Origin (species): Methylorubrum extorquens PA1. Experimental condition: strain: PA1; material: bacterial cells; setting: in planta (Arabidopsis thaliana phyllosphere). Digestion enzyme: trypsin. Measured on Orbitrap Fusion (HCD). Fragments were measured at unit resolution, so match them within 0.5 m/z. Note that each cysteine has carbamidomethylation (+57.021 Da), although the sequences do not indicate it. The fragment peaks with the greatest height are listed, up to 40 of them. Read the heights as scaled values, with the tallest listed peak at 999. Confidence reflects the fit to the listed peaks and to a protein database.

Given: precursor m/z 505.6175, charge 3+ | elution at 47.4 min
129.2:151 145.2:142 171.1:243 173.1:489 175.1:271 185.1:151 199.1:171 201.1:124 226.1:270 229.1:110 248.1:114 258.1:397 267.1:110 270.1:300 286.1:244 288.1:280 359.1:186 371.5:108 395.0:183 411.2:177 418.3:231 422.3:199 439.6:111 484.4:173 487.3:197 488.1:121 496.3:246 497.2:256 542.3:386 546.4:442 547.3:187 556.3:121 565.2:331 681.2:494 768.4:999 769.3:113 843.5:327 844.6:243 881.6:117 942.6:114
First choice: SSLVWVTAEPAAKR - very strong, 99%
Molecular formula: C68H111N19O20 | Calculated monoisotopic mass: 1513.8253 Da | Precursor mass error: +3.6 ppm | Explained intensity: 25% | Bond coverage: 5 of 13 | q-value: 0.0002 | Measured neutral mass: 1513.831 Da
Identified fragments:
129.2 151 ?
145.2 142 ?
171.1 243 ?
173.1 489 ?
175.1 271 y1 or b2
185.1 151 ?
199.1 171 ?
201.1 124 ?
226.1 270 ?
229.1 110 ?
248.1 114 ?
258.1 397 ?
267.1 110 ?
270.1 300 b3-18
286.1 244 ?
288.1 280 b3
359.1 186 ?
371.5 108 ?
395.0 183 ?
411.2 177 ?
418.3 231 ?
422.3 199 y8^2
439.6 111 ?
484.4 173 ?
487.3 197 b9^2
488.1 121 ?
496.3 246 ?
497.2 256 ?
542.3 386 y5
546.4 442 ?
547.3 187 ?
556.3 121 ?
565.2 331 y10^2
681.2 494 ?
768.4 999 ?
769.3 113 ?
843.5 327 y8
844.6 243 ?
881.6 117 ?
942.6 114 y9